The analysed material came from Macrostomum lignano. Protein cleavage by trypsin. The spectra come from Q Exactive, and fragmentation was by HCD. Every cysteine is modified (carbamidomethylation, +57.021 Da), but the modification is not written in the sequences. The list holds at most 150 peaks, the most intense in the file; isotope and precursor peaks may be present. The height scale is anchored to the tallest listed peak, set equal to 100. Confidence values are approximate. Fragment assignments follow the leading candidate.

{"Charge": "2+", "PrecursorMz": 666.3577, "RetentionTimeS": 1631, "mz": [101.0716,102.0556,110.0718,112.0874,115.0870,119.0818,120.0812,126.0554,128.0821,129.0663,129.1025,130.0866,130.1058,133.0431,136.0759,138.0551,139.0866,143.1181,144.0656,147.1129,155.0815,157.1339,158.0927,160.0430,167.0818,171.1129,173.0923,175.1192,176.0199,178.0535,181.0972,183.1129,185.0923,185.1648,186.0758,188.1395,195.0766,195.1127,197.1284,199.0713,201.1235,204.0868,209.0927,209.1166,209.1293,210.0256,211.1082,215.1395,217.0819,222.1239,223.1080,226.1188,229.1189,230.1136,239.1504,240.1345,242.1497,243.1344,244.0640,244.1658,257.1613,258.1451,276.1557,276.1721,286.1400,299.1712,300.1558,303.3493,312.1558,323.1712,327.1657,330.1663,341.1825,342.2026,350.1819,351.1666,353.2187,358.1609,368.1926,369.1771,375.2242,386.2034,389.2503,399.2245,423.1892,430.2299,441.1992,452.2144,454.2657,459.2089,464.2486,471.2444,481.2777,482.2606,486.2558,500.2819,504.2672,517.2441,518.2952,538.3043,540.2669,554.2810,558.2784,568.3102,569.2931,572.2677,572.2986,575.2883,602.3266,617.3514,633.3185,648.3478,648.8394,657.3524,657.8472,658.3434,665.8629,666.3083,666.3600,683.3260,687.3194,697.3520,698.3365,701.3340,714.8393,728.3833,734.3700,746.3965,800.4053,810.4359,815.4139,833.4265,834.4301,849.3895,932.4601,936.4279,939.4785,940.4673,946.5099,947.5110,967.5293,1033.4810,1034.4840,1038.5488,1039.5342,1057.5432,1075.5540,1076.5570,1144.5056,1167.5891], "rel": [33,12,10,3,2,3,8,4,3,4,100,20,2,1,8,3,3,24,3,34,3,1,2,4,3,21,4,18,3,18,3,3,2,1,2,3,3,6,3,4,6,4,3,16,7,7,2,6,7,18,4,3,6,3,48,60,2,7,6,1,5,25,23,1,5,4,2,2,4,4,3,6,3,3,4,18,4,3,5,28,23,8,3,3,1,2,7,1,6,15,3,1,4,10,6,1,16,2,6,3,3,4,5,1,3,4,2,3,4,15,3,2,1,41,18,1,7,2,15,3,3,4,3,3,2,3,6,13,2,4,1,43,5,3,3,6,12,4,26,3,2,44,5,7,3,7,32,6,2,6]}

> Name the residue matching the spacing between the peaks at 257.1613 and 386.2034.
The spacing comes out at 129.0421. That corresponds to glutamate (E), residue mass 129.0426.

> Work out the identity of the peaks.
  147.11 y1
  276.16 y2
  375.22 y3
  504.27 y4
  617.35 y5
  746.40 y6
  833.43 y7
  946.51 y8
  1075.55 y9
  602.33 y10^2
  257.16 b2
  386.20 b3
  129.10 y1-H2O
  130.09 y1-NH3
  258.15 y2-H2O
  486.26 y4-H2O
  728.38 y6-H2O
  815.41 y7-H2O
  1057.54 y9-H2O
  239.15 b2-H2O
  240.13 b2-NH3
  368.19 b3-H2O
  369.18 b3-NH3
  481.28 b4-H2O
  482.26 b4-NH3
  568.31 b5-H2O
  569.29 b5-NH3
  697.35 b6-H2O
  698.34 b6-NH3
  810.44 b7-H2O
  939.48 b8-H2O
  940.47 b8-NH3
  1038.55 b9-H2O
  1039.53 b9-NH3
  1167.59 b10-H2O
  101.07 a1
  657.35 precursor-H2O^2
  666.36 precursor^2
  183.11 internal-LS-H2O
  199.07 internal-SE-H2O
  201.12 internal-LS
  211.11 internal-EV-H2O
  215.14 internal-EL-CO
  217.08 internal-SE
  229.12 internal-EV
  243.13 internal-EL
  312.16 internal-ELS-H2O
  330.17 internal-ELS
  342.20 internal-IEV
  358.16 internal-EVE
  459.21 internal-ELSE
  471.24 internal-EIEV
  102.06 imm(E)
  130.11 y1-H2O M+1
  834.43 y7 M+1
  947.51 y8 M+1
  1076.56 y9 M+1

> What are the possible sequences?
- QKELSEIEVEK [firm]
Likely also present: GLQPSDTDETIR, charge 2, m/z 666.33; its peaks: b2 171.11, y1 175.12, b3 299.17, y3 389.25, y4 518.30, y5 633.32, y6 734.37, y8 936.43, y9 1033.48